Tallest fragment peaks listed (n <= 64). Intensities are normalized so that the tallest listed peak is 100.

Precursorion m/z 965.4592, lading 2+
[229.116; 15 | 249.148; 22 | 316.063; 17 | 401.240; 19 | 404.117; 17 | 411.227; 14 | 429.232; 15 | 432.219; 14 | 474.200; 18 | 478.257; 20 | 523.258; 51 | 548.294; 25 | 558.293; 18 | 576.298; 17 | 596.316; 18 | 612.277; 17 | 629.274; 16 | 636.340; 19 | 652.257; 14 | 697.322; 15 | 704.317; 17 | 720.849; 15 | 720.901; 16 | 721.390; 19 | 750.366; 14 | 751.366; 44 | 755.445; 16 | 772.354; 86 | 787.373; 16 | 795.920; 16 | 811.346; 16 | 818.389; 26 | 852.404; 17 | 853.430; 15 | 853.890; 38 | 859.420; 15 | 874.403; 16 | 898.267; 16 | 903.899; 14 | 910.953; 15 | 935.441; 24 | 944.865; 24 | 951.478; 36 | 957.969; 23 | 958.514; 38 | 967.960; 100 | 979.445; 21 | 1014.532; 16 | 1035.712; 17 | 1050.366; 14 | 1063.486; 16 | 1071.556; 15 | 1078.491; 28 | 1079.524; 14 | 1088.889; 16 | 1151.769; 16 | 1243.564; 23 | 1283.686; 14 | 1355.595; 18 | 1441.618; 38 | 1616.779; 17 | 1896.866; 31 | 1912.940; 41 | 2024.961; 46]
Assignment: SLDLFNC(cam)EVTN(deam)LNAYR (leaning, 80%)
Observed mass: 1928.904 Da
Fragment annotation:
[229.116; 15 <?> | 249.148; 22 <?> | 316.063; 17 <?> | 401.240; 19 <?> | 404.117; 17 <?> | 411.227; 14 <b4-H2O+> | 429.232; 15 <b4+> | 432.219; 14 <?> | 474.200; 18 <?> | 478.257; 20 <?> | 523.258; 51 <y4+> | 548.294; 25 <?> | 558.293; 18 <b5-H2O+> | 576.298; 17 <b5+> | 596.316; 18 <?> | 612.277; 17 <?> | 629.274; 16 <?> | 636.340; 19 <y5+> | 652.257; 14 <?> | 697.322; 15 <?> | 704.317; 17 <?> | 720.849; 15 <?> | 720.901; 16 <?> | 721.390; 19 <?> | 750.366; 14 <?> | 751.366; 44 <y6+> | 755.445; 16 <?> | 772.354; 86 <?> | 787.373; 16 <?> | 795.920; 16 <?> | 811.346; 16 <?> | 818.389; 26 <?> | 852.404; 17 <y7+> | 853.430; 15 <?> | 853.890; 38 <?> | 859.420; 15 <?> | 874.403; 16 <?> | 898.267; 16 <?> | 903.899; 14 <?> | 910.953; 15 <?> | 935.441; 24 <?> | 944.865; 24 <?> | 951.478; 36 <y8+> | 957.969; 23 <?> | 958.514; 38 <?> | 967.960; 100 <?> | 979.445; 21 <?> | 1014.532; 16 <?> | 1035.712; 17 <?> | 1050.366; 14 <?> | 1063.486; 16 <y9-NH3+> | 1071.556; 15 <?> | 1078.491; 28 <b9+> | 1079.524; 14 <?> | 1088.889; 16 <?> | 1151.769; 16 <?> | 1243.564; 23 <?> | 1283.686; 14 <?> | 1355.595; 18 <?> | 1441.618; 38 <?> | 1616.779; 17 <?> | 1896.866; 31 <?> | 1912.940; 41 <?> | 2024.961; 46 <?>]

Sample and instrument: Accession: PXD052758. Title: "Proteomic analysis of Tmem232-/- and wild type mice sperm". Origin (species): Mus musculus. Experimental condition: material: sperm from caudal epididymis; time: 8 weeks old; multiplexed genotypes: Tmem232 knockout and wild type. The peptides come from proteins digested with trypsin. Measurements were performed with timsTOF Pro as the instrument. Fragments with a clear isotope pattern were recalculated as singly charged ions.